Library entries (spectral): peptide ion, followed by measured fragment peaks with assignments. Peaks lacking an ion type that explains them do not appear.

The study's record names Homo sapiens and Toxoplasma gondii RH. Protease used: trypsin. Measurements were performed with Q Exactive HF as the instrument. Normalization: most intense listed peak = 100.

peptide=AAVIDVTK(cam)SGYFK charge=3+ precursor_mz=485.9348
- 115.087/6 = a2
- 120.081/26 = imm F
- 129.103/22 = y1-H2O
- 130.087/12 = y1-NH3
- 136.076/17 = imm Y
- 147.113/20 = y1
- 294.181/6 = y2
- 444.233/9 = y7 2+
- 457.248/9 = y3
- 493.769/8 = y8 2+
- 514.270/13 = y4
- 551.286/27 = y9 2+
- 601.298/49 = y5
- 607.824/13 = y10 2+
- 786.415/19 = y6
- 887.462/84 = y7
- 1101.568/100 = y9
Assignment confidence: fairly confident